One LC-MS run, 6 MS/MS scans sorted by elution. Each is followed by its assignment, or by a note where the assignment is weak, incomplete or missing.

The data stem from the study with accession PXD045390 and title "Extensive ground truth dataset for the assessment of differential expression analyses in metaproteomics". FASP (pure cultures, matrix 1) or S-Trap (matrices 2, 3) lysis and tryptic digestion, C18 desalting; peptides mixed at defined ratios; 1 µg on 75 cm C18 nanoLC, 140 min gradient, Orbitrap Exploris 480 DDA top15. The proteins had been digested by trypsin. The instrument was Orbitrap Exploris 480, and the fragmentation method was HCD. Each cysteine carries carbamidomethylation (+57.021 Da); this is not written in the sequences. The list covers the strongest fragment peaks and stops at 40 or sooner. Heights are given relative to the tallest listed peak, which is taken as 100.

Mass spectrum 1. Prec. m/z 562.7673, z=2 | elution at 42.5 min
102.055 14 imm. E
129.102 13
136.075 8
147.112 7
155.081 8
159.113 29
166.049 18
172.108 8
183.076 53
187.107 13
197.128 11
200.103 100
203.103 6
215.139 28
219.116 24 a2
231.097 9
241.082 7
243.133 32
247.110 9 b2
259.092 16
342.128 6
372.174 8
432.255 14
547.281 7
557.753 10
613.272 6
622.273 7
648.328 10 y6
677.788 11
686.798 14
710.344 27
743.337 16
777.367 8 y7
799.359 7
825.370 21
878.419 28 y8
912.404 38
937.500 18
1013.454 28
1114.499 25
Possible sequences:
* M[Oxidation]VTEGESSLR (confidence 90%)
PTMs: oxidation on M1; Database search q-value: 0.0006
Likely interfering peptide: AQIEETTSDYDREK [z=3] - y1 147.112, b2 200.103, y3 432.255, y4 547.281, y5 710.344, y6 825.370, y7 912.404, y8 1013.454, y9 1114.499

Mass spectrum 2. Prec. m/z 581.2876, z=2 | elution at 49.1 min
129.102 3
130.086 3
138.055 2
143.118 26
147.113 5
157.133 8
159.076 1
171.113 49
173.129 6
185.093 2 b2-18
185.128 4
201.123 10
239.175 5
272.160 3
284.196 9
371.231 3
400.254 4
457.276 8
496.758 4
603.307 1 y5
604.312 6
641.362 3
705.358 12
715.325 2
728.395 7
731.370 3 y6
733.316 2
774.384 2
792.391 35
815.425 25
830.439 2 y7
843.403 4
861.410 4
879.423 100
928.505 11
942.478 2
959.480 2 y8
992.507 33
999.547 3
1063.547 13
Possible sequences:
* TTEVQLADER (confidence 90%)
PTMs: none; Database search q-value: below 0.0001
Likely interfering peptide: VAISSTM[Oxidation]GPGVK [z=2] - y1 147.113, b2 171.113, b3 284.196, b4 371.231, y4 400.254, y5 457.276, y6 604.312, y7 705.358, y8 792.391, y9 879.423, y10 992.507, y11 1063.547

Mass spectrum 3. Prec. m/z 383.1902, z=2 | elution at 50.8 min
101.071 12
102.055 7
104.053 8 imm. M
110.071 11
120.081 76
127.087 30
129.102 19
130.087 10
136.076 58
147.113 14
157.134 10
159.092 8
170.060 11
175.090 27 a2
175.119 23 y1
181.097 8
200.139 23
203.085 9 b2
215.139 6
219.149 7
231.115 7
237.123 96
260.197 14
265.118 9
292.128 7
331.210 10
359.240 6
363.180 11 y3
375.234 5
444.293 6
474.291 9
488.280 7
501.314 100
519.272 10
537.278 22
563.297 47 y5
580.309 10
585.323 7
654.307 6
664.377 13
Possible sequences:
* AMSIGMR (confidence 85%)
* something unlisted (confidence 15%)
PTMs: none; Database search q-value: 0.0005
Likely interfering peptide: TYGLGVR [z=2] - b2 265.118, y3 331.210, y4 444.293, y5 501.314, y6 664.377

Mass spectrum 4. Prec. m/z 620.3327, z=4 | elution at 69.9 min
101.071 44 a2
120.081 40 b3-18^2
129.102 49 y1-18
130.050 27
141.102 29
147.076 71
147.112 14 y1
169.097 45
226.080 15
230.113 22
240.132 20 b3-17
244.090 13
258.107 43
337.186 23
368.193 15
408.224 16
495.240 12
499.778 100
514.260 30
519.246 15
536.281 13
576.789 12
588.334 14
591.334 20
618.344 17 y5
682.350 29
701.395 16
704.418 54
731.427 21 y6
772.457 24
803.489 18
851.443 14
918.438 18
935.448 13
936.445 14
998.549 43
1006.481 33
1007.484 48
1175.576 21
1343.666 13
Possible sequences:
* AGKDVMTDKPGVTTFAQLEDVKK (confidence 60%)
* something unlisted (confidence 40%)
Likely interfering peptide: APPPATDSPTAPAPAPAAQQ [z=3] - y1 147.076, b2 169.097, y5 514.260, y7 682.350, b10 935.448, b11 1006.481

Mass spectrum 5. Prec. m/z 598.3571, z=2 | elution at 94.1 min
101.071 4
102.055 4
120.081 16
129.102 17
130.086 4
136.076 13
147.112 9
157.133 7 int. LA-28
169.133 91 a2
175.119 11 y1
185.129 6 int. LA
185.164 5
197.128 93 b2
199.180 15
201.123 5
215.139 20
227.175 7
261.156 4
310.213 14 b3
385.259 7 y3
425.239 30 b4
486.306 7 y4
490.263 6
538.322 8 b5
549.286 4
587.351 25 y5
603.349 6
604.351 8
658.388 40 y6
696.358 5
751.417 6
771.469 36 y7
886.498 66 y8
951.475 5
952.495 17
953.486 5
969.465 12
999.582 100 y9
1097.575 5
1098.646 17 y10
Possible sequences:
* PVIDLATTPLR (confidence 99%)
PTMs: none; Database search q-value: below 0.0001

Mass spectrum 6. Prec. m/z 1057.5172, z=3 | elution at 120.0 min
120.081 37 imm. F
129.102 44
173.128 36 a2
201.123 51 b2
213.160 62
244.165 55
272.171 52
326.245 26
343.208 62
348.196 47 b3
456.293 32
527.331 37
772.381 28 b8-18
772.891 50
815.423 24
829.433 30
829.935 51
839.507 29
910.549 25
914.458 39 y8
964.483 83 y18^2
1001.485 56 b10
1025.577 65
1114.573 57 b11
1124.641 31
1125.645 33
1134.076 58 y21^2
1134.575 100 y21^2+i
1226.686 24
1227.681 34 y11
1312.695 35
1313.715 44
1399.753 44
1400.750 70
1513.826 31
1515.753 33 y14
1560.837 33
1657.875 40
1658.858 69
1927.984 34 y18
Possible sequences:
* SLFAEGGQNPLEPAMLGCAILSGGHVQNFR (confidence 90%)
PTMs: only the fixed ones; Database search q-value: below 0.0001
Likely interfering peptide: LKAGLIQDSPNYQDIISSTVDAQALALAPR [z=3] - y2 272.171, y3 343.208, y4 456.293, y5 527.331, b8 839.507, y9 910.549, y10 1025.577